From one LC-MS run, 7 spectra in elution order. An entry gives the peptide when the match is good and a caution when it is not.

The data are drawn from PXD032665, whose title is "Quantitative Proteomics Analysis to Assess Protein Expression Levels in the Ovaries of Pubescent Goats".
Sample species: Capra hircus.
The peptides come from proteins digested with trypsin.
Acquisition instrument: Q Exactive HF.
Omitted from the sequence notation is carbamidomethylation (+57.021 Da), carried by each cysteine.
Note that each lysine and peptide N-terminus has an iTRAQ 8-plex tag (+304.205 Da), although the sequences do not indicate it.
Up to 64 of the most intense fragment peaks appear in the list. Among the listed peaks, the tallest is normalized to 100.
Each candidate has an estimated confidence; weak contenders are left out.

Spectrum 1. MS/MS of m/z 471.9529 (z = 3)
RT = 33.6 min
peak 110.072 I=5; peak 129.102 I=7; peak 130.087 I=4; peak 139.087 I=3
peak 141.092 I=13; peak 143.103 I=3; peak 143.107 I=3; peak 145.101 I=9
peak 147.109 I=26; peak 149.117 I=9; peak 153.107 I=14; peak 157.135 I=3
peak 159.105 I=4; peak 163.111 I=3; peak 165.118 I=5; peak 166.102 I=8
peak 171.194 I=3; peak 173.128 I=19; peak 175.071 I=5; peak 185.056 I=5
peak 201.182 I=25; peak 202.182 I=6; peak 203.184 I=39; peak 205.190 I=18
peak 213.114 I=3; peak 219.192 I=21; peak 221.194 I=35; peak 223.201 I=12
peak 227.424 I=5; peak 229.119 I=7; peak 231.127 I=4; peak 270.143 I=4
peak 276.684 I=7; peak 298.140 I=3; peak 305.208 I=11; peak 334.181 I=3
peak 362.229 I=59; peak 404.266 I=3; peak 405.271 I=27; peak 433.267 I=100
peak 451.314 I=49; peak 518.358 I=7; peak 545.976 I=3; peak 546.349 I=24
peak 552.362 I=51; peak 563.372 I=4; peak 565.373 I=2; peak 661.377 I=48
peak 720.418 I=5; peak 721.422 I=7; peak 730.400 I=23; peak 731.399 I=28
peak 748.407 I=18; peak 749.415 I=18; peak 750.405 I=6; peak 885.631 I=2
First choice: GALDSITK via the M+1 peak (confidence 90%)
Modifications: only the fixed ones
Bond coverage: 7 of 7
Assigned peaks:
peak 110.072 I=5 none; peak 129.102 I=7 none; peak 130.087 I=4 none; peak 139.087 I=3 none
peak 141.092 I=13 none; peak 143.103 I=3 none; peak 143.107 I=3 none; peak 145.101 I=9 none
peak 147.109 I=26 none; peak 149.117 I=9 none; peak 153.107 I=14 none; peak 157.135 I=3 none
peak 159.105 I=4 none; peak 163.111 I=3 none; peak 165.118 I=5 none; peak 166.102 I=8 none
peak 171.194 I=3 none; peak 173.128 I=19 none; peak 175.071 I=5 none; peak 185.056 I=5 none
peak 201.182 I=25 none; peak 202.182 I=6 none; peak 203.184 I=39 none; peak 205.190 I=18 none
peak 213.114 I=3 none; peak 219.192 I=21 none; peak 221.194 I=35 none; peak 223.201 I=12 none
peak 227.424 I=5 none; peak 229.119 I=7 none; peak 231.127 I=4 none; peak 270.143 I=4 none
peak 276.684 I=7 y2++; peak 298.140 I=3 none; peak 305.208 I=11 cleaved tag; peak 334.181 I=3 none
peak 362.229 I=59 b1+; peak 404.266 I=3 none; peak 405.271 I=27 a2+; peak 433.267 I=100 b2+
peak 451.314 I=49 y1+; peak 518.358 I=7 a3+; peak 545.976 I=3 none; peak 546.349 I=24 b3+
peak 552.362 I=51 y2+; peak 563.372 I=4 none; peak 565.373 I=2 none; peak 661.377 I=48 b4+
peak 720.418 I=5 none; peak 721.422 I=7 none; peak 730.400 I=23 b5-H2O+; peak 731.399 I=28 b5-H2O+ iso1
peak 748.407 I=18 b5+; peak 749.415 I=18 b5+ iso1; peak 750.405 I=6 none; peak 885.631 I=2 none

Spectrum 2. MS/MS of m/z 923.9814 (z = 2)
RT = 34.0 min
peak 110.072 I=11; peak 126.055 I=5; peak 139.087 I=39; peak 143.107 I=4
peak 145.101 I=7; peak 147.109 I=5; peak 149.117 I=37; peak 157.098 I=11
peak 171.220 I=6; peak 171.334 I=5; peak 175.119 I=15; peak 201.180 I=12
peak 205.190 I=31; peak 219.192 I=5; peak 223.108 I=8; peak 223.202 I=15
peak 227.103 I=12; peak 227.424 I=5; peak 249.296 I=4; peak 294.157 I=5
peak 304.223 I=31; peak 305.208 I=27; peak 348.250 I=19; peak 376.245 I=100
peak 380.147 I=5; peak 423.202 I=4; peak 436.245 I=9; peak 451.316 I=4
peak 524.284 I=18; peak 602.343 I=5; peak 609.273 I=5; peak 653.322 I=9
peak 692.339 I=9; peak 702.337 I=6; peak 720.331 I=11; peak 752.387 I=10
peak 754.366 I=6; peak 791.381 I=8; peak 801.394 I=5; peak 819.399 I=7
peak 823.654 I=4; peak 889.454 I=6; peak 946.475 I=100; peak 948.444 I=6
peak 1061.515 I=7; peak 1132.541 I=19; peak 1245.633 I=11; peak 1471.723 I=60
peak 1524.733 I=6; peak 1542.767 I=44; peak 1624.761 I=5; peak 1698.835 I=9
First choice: APEIAN[Deamidated]GHVEYSVR (confidence 99%)
Modifications: deamidation on N6
Bond coverage: 10 of 13
Assigned peaks:
peak 110.072 I=11 Imm-H; peak 126.055 I=5 none; peak 139.087 I=39 none; peak 143.107 I=4 none
peak 145.101 I=7 none; peak 147.109 I=5 none; peak 149.117 I=37 none; peak 157.098 I=11 none
peak 171.220 I=6 none; peak 171.334 I=5 none; peak 175.119 I=15 y1+; peak 201.180 I=12 none
peak 205.190 I=31 none; peak 219.192 I=5 none; peak 223.108 I=8 none; peak 223.202 I=15 none
peak 227.103 I=12 int(PE); peak 227.424 I=5 none; peak 249.296 I=4 none; peak 294.157 I=5 int(GHV)
peak 304.223 I=31 none; peak 305.208 I=27 none; peak 348.250 I=19 a1+; peak 376.245 I=100 b1+
peak 380.147 I=5 int(EYS); peak 423.202 I=4 int(GHVE); peak 436.245 I=9 none; peak 451.316 I=4 none
peak 524.284 I=18 y4+; peak 602.343 I=5 b3+; peak 609.273 I=5 none; peak 653.322 I=9 y5+
peak 692.339 I=9 none; peak 702.337 I=6 none; peak 720.331 I=11 none; peak 752.387 I=10 y6+
peak 754.366 I=6 none; peak 791.381 I=8 none; peak 801.394 I=5 none; peak 819.399 I=7 none
peak 823.654 I=4 none; peak 889.454 I=6 y7+; peak 946.475 I=100 y8+; peak 948.444 I=6 none
peak 1061.515 I=7 y9+; peak 1132.541 I=19 y10+; peak 1245.633 I=11 y11+; peak 1471.723 I=60 y13+
peak 1524.733 I=6 none; peak 1542.767 I=44 none; peak 1624.761 I=5 none; peak 1698.835 I=9 none

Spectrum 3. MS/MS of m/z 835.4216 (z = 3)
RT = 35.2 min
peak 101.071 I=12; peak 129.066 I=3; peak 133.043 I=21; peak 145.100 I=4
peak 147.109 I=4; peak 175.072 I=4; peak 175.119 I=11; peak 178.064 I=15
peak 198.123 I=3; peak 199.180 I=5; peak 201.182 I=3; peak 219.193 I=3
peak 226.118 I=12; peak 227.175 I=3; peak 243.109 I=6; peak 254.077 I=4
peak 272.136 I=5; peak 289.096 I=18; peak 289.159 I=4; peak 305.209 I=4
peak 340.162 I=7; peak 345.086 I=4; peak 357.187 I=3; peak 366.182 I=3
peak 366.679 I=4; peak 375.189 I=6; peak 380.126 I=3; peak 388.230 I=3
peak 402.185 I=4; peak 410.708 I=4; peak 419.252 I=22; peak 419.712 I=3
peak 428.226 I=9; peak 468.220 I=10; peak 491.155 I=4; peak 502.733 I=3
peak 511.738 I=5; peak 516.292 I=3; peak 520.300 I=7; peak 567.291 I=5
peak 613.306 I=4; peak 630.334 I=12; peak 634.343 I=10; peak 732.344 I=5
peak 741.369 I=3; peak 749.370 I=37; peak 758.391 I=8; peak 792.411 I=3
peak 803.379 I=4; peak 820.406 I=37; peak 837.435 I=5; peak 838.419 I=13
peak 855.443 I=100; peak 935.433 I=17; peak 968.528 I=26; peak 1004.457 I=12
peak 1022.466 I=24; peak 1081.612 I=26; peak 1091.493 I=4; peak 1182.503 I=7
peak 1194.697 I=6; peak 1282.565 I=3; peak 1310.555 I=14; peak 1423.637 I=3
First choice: NTNDAN[Deamidated]SCQIIIPQNQVNR (confidence 99%)
Modifications: deamidation on N6
Bond coverage: 18 of 18
Assigned peaks:
peak 101.071 I=12 Imm-Q; peak 129.066 I=3 none; peak 133.043 I=21 Imm-C(cam); peak 145.100 I=4 none
peak 147.109 I=4 none; peak 175.072 I=4 none; peak 175.119 I=11 y1+; peak 178.064 I=15 none
peak 198.123 I=3 int(PQ-CO); peak 199.180 I=5 int(II-CO); peak 201.182 I=3 none; peak 219.193 I=3 none
peak 226.118 I=12 int(PQ); peak 227.175 I=3 int(II); peak 243.109 I=6 int(QN); peak 254.077 I=4 none
peak 272.136 I=5 y2-NH3+; peak 289.096 I=18 int(CQ); peak 289.159 I=4 y2+; peak 305.209 I=4 none
peak 340.162 I=7 int(PQN); peak 345.086 I=4 none; peak 357.187 I=3 none; peak 366.182 I=3 none
peak 366.679 I=4 none; peak 375.189 I=6 none; peak 380.126 I=3 none; peak 388.230 I=3 y3+
peak 402.185 I=4 none; peak 410.708 I=4 none; peak 419.252 I=22 b1+; peak 419.712 I=3 y7-NH3++
peak 428.226 I=9 y7++; peak 468.220 I=10 int(PQNQ); peak 491.155 I=4 int(N[Deamidated]SCQ); peak 502.733 I=3 none
peak 511.738 I=5 none; peak 516.292 I=3 y4+; peak 520.300 I=7 b2+; peak 567.291 I=5 int(PQNQV)
peak 613.306 I=4 y5-NH3+; peak 630.334 I=12 y5+; peak 634.343 I=10 b3+; peak 732.344 I=5 b4-NH3+
peak 741.369 I=3 y6-NH3+; peak 749.370 I=37 b4+; peak 758.391 I=8 y6+; peak 792.411 I=3 a5+
peak 803.379 I=4 b5-NH3+; peak 820.406 I=37 b5+; peak 837.435 I=5 none; peak 838.419 I=13 y7-NH3+
peak 855.443 I=100 y7+; peak 935.433 I=17 b6+; peak 968.528 I=26 y8+; peak 1004.457 I=12 b7-H2O+
peak 1022.466 I=24 b7+; peak 1081.612 I=26 y9+; peak 1091.493 I=4 none; peak 1182.503 I=7 b8+
peak 1194.697 I=6 y10+; peak 1282.565 I=3 a9+; peak 1310.555 I=14 b9+; peak 1423.637 I=3 b10+

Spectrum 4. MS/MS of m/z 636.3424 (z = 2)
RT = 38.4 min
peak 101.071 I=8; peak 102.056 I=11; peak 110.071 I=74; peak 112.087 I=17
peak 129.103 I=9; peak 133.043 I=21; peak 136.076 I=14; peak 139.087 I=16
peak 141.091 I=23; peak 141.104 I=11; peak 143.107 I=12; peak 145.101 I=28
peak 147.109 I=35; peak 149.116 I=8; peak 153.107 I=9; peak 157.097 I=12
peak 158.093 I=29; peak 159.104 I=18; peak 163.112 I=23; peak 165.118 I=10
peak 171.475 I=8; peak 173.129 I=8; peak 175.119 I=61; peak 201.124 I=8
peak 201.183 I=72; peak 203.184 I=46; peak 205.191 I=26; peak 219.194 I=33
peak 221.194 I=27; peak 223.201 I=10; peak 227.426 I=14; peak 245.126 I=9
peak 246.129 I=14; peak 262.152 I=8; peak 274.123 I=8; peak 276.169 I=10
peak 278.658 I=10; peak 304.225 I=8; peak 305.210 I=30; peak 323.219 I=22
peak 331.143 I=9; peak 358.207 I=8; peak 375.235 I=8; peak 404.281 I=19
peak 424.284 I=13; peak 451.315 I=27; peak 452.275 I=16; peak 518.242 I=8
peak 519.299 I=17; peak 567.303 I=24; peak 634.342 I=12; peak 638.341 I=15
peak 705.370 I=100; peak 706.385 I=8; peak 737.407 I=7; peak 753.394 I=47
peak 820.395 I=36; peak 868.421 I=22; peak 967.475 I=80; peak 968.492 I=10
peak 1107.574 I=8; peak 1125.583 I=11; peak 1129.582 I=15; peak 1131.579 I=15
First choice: FN[Deamidated]AVCLSR (confidence 99%)
Modifications: deamidation on N2
Bond coverage: 7 of 7
Assigned peaks:
peak 101.071 I=8 none; peak 102.056 I=11 none; peak 110.071 I=74 none; peak 112.087 I=17 Imm-R-NH3
peak 129.103 I=9 none; peak 133.043 I=21 Imm-C(cam); peak 136.076 I=14 none; peak 139.087 I=16 none
peak 141.091 I=23 none; peak 141.104 I=11 none; peak 143.107 I=12 none; peak 145.101 I=28 none
peak 147.109 I=35 none; peak 149.116 I=8 none; peak 153.107 I=9 none; peak 157.097 I=12 none
peak 158.093 I=29 y1-NH3+; peak 159.104 I=18 none; peak 163.112 I=23 none; peak 165.118 I=10 none
peak 171.475 I=8 none; peak 173.129 I=8 none; peak 175.119 I=61 y1+; peak 201.124 I=8 none
peak 201.183 I=72 none; peak 203.184 I=46 none; peak 205.191 I=26 none; peak 219.194 I=33 none
peak 221.194 I=27 none; peak 223.201 I=10 none; peak 227.426 I=14 none; peak 245.126 I=9 y2-NH3+
peak 246.129 I=14 none; peak 262.152 I=8 y2+; peak 274.123 I=8 none; peak 276.169 I=10 none
peak 278.658 I=10 none; peak 304.225 I=8 none; peak 305.210 I=30 cleaved tag; peak 323.219 I=22 none
peak 331.143 I=9 int(AVC); peak 358.207 I=8 y3-NH3+; peak 375.235 I=8 y3+; peak 404.281 I=19 none
peak 424.284 I=13 a1+; peak 451.315 I=27 none; peak 452.275 I=16 b1+; peak 518.242 I=8 y4-NH3+
peak 519.299 I=17 none; peak 567.303 I=24 b2+; peak 634.342 I=12 y5+; peak 638.341 I=15 b3+
peak 705.370 I=100 y6+; peak 706.385 I=8 none; peak 737.407 I=7 b4+; peak 753.394 I=47 none
peak 820.395 I=36 y7+; peak 868.421 I=22 none; peak 967.475 I=80 none; peak 968.492 I=10 none
peak 1107.574 I=8 none; peak 1125.583 I=11 none; peak 1129.582 I=15 none; peak 1131.579 I=15 none

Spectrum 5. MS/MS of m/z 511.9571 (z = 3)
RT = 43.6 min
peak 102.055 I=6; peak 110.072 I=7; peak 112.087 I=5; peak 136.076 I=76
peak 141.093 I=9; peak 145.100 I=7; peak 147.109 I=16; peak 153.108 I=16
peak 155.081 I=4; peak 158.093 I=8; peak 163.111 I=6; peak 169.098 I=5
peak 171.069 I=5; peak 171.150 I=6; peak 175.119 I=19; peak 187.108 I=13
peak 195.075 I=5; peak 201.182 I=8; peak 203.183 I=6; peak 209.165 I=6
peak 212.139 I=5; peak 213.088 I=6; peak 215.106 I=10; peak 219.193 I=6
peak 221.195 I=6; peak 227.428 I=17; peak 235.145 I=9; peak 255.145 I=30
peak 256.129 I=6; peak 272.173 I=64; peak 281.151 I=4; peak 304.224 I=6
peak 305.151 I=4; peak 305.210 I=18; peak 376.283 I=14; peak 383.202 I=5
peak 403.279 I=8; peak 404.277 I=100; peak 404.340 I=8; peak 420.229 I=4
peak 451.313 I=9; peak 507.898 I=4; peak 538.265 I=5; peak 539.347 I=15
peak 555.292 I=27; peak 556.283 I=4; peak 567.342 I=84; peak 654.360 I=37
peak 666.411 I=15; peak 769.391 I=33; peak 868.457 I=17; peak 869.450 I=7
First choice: VYVVDVAT[Dehydrated]EPR (confidence 55%); or VYVVDVATE[Dehydrated]PR (confidence 35%)
Assigned peaks (best match):
peak 102.055 I=6 Imm-E; peak 110.072 I=7 none; peak 112.087 I=5 Imm-R-NH3; peak 136.076 I=76 Imm-Y
peak 141.093 I=9 none; peak 145.100 I=7 none; peak 147.109 I=16 none; peak 153.108 I=16 none
peak 155.081 I=4 int(AT[Dehydrated]); peak 158.093 I=8 y1-NH3+; peak 163.111 I=6 none; peak 169.098 I=5 none
peak 171.069 I=5 none; peak 171.150 I=6 none; peak 175.119 I=19 y1+; peak 187.108 I=13 none
peak 195.075 I=5 none; peak 201.182 I=8 none; peak 203.183 I=6 none; peak 209.165 I=6 none
peak 212.139 I=5 none; peak 213.088 I=6 int(T[Dehydrated]E); peak 215.106 I=10 none; peak 219.193 I=6 none
peak 221.195 I=6 none; peak 227.428 I=17 none; peak 235.145 I=9 none; peak 255.145 I=30 y2-NH3+
peak 256.129 I=6 none; peak 272.173 I=64 y2+; peak 281.151 I=4 none; peak 304.224 I=6 none
peak 305.151 I=4 none; peak 305.210 I=18 none; peak 376.283 I=14 a1+; peak 383.202 I=5 y3-H2O+
peak 403.279 I=8 none; peak 404.277 I=100 b1+; peak 404.340 I=8 none; peak 420.229 I=4 none
peak 451.313 I=9 none; peak 507.898 I=4 none; peak 538.265 I=5 y5-NH3+; peak 539.347 I=15 a2+
peak 555.292 I=27 y5+; peak 556.283 I=4 none; peak 567.342 I=84 b2+; peak 654.360 I=37 y6+
peak 666.411 I=15 b3+; peak 769.391 I=33 y7+; peak 868.457 I=17 y8+; peak 869.450 I=7 none

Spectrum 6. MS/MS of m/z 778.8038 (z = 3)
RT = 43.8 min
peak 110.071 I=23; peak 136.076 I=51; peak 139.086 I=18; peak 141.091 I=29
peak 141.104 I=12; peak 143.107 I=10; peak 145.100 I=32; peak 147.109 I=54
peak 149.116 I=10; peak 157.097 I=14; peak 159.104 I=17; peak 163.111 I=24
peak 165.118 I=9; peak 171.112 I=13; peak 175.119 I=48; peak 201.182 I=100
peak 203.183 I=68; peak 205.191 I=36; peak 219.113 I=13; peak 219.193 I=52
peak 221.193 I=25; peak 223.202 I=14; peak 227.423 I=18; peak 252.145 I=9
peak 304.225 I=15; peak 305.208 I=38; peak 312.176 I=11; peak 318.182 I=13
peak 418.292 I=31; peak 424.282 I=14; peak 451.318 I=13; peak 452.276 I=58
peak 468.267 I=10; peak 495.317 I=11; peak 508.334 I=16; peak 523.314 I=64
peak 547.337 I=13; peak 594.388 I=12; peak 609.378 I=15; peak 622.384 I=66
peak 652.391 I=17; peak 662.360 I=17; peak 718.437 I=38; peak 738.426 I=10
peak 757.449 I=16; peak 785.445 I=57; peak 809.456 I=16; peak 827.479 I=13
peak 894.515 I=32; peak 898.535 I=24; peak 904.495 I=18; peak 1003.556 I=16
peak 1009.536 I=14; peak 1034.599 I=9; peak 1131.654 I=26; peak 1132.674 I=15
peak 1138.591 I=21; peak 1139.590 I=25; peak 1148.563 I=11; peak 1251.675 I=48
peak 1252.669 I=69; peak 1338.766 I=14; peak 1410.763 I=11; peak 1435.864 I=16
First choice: FAVYLPPKAETGK via the M+1 peak (confidence 99%)
Modifications: only the fixed ones
Bond coverage: 10 of 12
Assigned peaks:
peak 110.071 I=23 none; peak 136.076 I=51 Imm-Y; peak 139.086 I=18 none; peak 141.091 I=29 none
peak 141.104 I=12 none; peak 143.107 I=10 none; peak 145.100 I=32 none; peak 147.109 I=54 none
peak 149.116 I=10 none; peak 157.097 I=14 none; peak 159.104 I=17 none; peak 163.111 I=24 none
peak 165.118 I=9 none; peak 171.112 I=13 none; peak 175.119 I=48 none; peak 201.182 I=100 none
peak 203.183 I=68 none; peak 205.191 I=36 none; peak 219.113 I=13 none; peak 219.193 I=52 none
peak 221.193 I=25 none; peak 223.202 I=14 none; peak 227.423 I=18 none; peak 252.145 I=9 none
peak 304.225 I=15 none; peak 305.208 I=38 cleaved tag; peak 312.176 I=11 none; peak 318.182 I=13 none
peak 418.292 I=31 none; peak 424.282 I=14 a1+; peak 451.318 I=13 y1+; peak 452.276 I=58 b1+
peak 468.267 I=10 none; peak 495.317 I=11 a2+; peak 508.334 I=16 y2+; peak 523.314 I=64 b2+
peak 547.337 I=13 none; peak 594.388 I=12 a3+; peak 609.378 I=15 y3+; peak 622.384 I=66 b3+
peak 652.391 I=17 none; peak 662.360 I=17 none; peak 718.437 I=38 y8++; peak 738.426 I=10 y4+
peak 757.449 I=16 a4+; peak 785.445 I=57 b4+; peak 809.456 I=16 y5+; peak 827.479 I=13 none
peak 894.515 I=32 none; peak 898.535 I=24 b5+; peak 904.495 I=18 none; peak 1003.556 I=16 none
peak 1009.536 I=14 none; peak 1034.599 I=9 none; peak 1131.654 I=26 none; peak 1132.674 I=15 none
peak 1138.591 I=21 none; peak 1139.590 I=25 none; peak 1148.563 I=11 none; peak 1251.675 I=48 none
peak 1252.669 I=69 none; peak 1338.766 I=14 none; peak 1410.763 I=11 none; peak 1435.864 I=16 y8+

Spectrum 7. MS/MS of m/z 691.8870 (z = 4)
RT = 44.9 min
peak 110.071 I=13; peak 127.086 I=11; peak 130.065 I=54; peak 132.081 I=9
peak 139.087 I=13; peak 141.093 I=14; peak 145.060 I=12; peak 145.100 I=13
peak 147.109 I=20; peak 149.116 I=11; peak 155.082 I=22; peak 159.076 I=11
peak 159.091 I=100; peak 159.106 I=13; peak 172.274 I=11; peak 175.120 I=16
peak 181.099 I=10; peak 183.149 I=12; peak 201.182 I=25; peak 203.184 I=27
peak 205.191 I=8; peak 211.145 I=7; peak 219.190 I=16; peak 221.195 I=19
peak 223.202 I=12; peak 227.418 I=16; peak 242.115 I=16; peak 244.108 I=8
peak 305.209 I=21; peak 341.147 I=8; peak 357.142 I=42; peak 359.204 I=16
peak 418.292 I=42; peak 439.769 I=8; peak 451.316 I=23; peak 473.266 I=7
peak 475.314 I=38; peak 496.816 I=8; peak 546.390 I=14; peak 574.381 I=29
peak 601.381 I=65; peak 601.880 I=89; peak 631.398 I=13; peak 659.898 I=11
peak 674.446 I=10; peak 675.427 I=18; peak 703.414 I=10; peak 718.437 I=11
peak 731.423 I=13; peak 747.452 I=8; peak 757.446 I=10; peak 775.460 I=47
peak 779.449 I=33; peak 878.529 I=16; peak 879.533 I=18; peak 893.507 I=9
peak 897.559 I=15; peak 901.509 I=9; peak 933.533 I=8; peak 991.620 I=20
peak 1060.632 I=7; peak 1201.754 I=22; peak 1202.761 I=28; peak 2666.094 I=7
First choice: LGVGSGWSGTPGSDPLLSKPSR via the M+1 peak (confidence 99%)
Modifications: only the fixed ones
Bond coverage: 12 of 21
Assigned peaks:
peak 110.071 I=13 none; peak 127.086 I=11 none; peak 130.065 I=54 none; peak 132.081 I=9 none
peak 139.087 I=13 none; peak 141.093 I=14 none; peak 145.060 I=12 none; peak 145.100 I=13 none
peak 147.109 I=20 none; peak 149.116 I=11 none; peak 155.082 I=22 none; peak 159.076 I=11 none
peak 159.091 I=100 Imm-W; peak 159.106 I=13 none; peak 172.274 I=11 none; peak 175.120 I=16 y1+
peak 181.099 I=10 none; peak 183.149 I=12 none; peak 201.182 I=25 none; peak 203.184 I=27 none
peak 205.191 I=8 none; peak 211.145 I=7 none; peak 219.190 I=16 none; peak 221.195 I=19 none
peak 223.202 I=12 none; peak 227.418 I=16 none; peak 242.115 I=16 int(PGS); peak 244.108 I=8 none
peak 305.209 I=21 none; peak 341.147 I=8 none; peak 357.142 I=42 int(PGSD); peak 359.204 I=16 y3+
peak 418.292 I=42 b1+; peak 439.769 I=8 y5++; peak 451.316 I=23 none; peak 473.266 I=7 none
peak 475.314 I=38 b2+; peak 496.816 I=8 none; peak 546.390 I=14 a3+; peak 574.381 I=29 b3+
peak 601.381 I=65 y8++; peak 601.880 I=89 y8++ iso1; peak 631.398 I=13 b4+; peak 659.898 I=11 none
peak 674.446 I=10 none; peak 675.427 I=18 none; peak 703.414 I=10 none; peak 718.437 I=11 b5+
peak 731.423 I=13 none; peak 747.452 I=8 none; peak 757.446 I=10 b6-H2O+; peak 775.460 I=47 b6+
peak 779.449 I=33 y12++; peak 878.529 I=16 y5+; peak 879.533 I=18 y5+ iso1; peak 893.507 I=9 none
peak 897.559 I=15 none; peak 901.509 I=9 none; peak 933.533 I=8 none; peak 991.620 I=20 y6+
peak 1060.632 I=7 none; peak 1201.754 I=22 y8+; peak 1202.761 I=28 y8+ iso1; peak 2666.094 I=7 none